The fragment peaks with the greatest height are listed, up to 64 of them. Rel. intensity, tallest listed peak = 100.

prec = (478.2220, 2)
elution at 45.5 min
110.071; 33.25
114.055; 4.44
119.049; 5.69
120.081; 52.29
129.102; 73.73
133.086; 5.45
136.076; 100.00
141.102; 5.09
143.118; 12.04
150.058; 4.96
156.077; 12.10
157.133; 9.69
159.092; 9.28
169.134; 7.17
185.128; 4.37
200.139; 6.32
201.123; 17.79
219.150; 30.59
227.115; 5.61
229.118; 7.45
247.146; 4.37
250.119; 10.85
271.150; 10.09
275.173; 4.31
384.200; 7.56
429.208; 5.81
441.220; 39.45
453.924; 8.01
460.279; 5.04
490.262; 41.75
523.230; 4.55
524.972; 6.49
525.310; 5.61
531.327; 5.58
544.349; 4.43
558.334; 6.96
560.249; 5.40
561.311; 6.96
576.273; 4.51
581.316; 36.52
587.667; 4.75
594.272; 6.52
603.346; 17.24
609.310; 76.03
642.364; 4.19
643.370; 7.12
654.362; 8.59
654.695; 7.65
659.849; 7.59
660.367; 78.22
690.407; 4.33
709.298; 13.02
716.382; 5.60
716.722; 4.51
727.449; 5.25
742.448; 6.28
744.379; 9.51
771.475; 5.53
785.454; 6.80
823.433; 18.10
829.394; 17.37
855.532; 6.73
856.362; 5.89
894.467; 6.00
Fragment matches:
120.081 F immonium
219.150 a2
709.298 y6
561.311 b5
594.272 y5
856.362 y7
150.058 y1
523.230 y4
247.146 b2
Peptide call: VFDAKNMM
How sure: fairly high
Mods: none; Calculated mass: 954.4303 Da; Intensity explained: 13%; Bonds covered: 6 of 7; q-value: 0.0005; From protein: Tubulin beta chain (TUBB, P07437); Taxon: Homo sapiens

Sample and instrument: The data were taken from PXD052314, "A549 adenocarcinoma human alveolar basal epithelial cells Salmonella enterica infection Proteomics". The study covers Escherichia coli and Homo sapiens. A549 cells infected with Salmonella enterica; MAPP proteasome-peptide isolation, proteasome pull-down and whole-cell extract; trypsin digestion for shotgun; label-free LC-MS/MS on Orbitrap Exploris 480. Recorded for this sample: strain: A549; material: cells. Undigested sample; no protease applied. Mass spectrometer Orbitrap Exploris 480, fragmentation HCD.